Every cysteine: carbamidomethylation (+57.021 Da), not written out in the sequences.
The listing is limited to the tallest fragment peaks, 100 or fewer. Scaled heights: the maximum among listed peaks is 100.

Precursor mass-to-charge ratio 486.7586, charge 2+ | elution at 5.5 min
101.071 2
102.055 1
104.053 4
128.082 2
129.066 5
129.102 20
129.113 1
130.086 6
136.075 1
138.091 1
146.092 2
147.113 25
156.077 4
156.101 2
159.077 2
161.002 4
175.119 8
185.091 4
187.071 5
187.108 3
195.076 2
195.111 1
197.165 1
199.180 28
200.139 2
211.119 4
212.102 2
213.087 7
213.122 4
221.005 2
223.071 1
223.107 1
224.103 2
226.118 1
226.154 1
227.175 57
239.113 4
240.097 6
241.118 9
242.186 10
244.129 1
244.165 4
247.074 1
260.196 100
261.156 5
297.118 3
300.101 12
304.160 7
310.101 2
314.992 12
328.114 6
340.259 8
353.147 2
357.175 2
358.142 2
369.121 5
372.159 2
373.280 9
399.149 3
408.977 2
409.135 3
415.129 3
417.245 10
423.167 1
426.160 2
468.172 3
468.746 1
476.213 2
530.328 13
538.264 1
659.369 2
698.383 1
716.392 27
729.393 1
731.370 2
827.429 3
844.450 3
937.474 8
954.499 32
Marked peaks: 175.119 is y1 +R, 304.160 is y2 +E, 417.245 is y3 +L, 530.328 is y4 +L, 659.369 is y5 +E, 716.392 is y6 +G, 844.450 is y7 +Q, 698.383 is y6-H2O, 827.429 is y7-NH3, 239.113 is b2-H2O, 240.097 is b2-NH3, 297.118 is b3-NH3, 426.160 is b4-NH3, 538.264 is b5-H2O, 101.071 is a1, 102.055 is imm E, 129.113 is imm R
Ranked matches:
  QQGELLER [high, 99%]
Chemical formula: C40H69N13O15; Precursor error: -1.0 ppm; Bonds covered: 7 of 7; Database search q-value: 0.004; Observed mass: 971.503 Da

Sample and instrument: Proteolytic enzyme: trypsin. The measurements were made on Orbitrap Fusion Lumos.